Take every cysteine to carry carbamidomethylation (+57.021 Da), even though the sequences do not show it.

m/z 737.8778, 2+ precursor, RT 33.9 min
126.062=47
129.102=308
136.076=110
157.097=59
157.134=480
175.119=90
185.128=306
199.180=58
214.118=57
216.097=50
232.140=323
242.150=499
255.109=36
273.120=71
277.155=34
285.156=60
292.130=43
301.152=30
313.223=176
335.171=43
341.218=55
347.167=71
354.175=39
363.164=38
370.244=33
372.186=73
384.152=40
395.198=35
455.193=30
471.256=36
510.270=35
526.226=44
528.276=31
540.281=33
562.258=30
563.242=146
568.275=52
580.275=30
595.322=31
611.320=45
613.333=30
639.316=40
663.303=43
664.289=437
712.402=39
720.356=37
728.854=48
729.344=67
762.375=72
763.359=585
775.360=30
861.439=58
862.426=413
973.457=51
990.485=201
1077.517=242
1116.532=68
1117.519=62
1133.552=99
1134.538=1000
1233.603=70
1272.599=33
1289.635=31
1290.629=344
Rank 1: AIGVGSQVVTSQ(+0.98)DGR (confidence 0.95)
Modifications: deamidation on Q12 | Molecular formula: C60H103N19O24 | Monoisotopic mass: 1473.7423 Da | Explained intensity: 81% | Observed mass: 1473.741 Da | Residues whose order the peaks leave open: A1-I2, S11-Q12
Matched peaks:
126.062=47 "n/a"
129.102=308 "GV-CO internal"
136.076=110 "n/a"
157.097=59 "GV internal"
157.134=480 "a2"
175.119=90 "y1"
185.128=306 "b2"
199.180=58 "n/a"
214.118=57 "GVG internal"
216.097=50 "SQ internal"
232.140=323 "y2"
242.150=499 "b3"
255.109=36 "GSQ-H2O internal"
273.120=71 "GSQ internal"
277.155=34 "n/a"
285.156=60 "n/a"
292.130=43 "n/a"
301.152=30 "GVGS internal"
313.223=176 "a4"
335.171=43 "n/a"
341.218=55 "b4"
347.167=71 "y3"
354.175=39 "n/a"
363.164=38 "n/a"
370.244=33 "n/a"
372.186=73 "VGSQ internal"
384.152=40 "n/a"
395.198=35 "n/a"
455.193=30 "n/a"
471.256=36 "n/a"
510.270=35 "n/a"
526.226=44 "n/a"
528.276=31 "n/a"
540.281=33 "n/a"
562.258=30 "n/a"
563.242=146 "y5"
568.275=52 "n/a"
580.275=30 "n/a"
595.322=31 "b7-H2O"
611.320=45 "n/a"
613.333=30 "b7"
639.316=40 "n/a"
663.303=43 "n/a"
664.289=437 "y6"
712.402=39 "b8"
720.356=37 "n/a"
728.854=48 "n/a"
729.344=67 "n/a"
762.375=72 "n/a"
763.359=585 "y7"
775.360=30 "n/a"
861.439=58 "n/a"
862.426=413 "y8"
973.457=51 "y9-NH3"
990.485=201 "y9"
1077.517=242 "y10"
1116.532=68 "y11-H2O"
1117.519=62 "y11-NH3"
1133.552=99 "n/a"
1134.538=1000 "y11"
1233.603=70 "y12"
1272.599=33 "n/a"
1289.635=31 "n/a"
1290.629=344 "y13"

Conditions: The sample: organism: Metallosphaera javensis and Candidatus Micrarchaeota ARM-1; material: whole cells; treatment: co-culture with symbiont ARM-1. Peptides were produced with trypsin as the protease. The mass spectrometer used was Orbitrap Exploris 480, with HCD as the fragmentation method.